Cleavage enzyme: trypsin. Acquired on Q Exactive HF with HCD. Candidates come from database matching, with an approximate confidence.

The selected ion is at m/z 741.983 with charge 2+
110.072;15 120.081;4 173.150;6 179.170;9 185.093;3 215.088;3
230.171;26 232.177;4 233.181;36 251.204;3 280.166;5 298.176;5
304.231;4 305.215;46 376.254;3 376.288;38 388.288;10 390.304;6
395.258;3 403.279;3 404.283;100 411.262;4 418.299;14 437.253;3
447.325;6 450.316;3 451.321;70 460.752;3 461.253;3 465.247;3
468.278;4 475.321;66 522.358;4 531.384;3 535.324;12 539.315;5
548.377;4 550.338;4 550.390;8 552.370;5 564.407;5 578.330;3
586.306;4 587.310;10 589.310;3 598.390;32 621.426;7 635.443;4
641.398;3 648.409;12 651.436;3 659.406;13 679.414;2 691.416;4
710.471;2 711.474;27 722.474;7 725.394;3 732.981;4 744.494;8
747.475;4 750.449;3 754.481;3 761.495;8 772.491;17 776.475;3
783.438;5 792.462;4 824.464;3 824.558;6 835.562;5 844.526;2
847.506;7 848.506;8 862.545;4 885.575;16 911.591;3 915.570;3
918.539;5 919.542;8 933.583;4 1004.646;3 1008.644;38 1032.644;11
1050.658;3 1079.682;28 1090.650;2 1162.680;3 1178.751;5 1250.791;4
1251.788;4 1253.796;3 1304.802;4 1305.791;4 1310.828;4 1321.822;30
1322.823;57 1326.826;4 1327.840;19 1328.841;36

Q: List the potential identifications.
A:
  [TMTpro]-VMILTAVK[TMTpro] | 0.99

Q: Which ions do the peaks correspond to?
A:
mz,ion
404.283,b1
451.321,y1
305.215,cleaved tag
376.288,a1
1079.682,y7
535.324,b2
648.409,b3
1032.644,b7
761.495,b4
550.390,y2
621.426,y3
722.474,y4
835.562,y5
732.981,precursor-H2O²⁺
862.545,b5
933.583,b6
1004.646,a7
915.570,b6-H2O
844.526,b5-H2O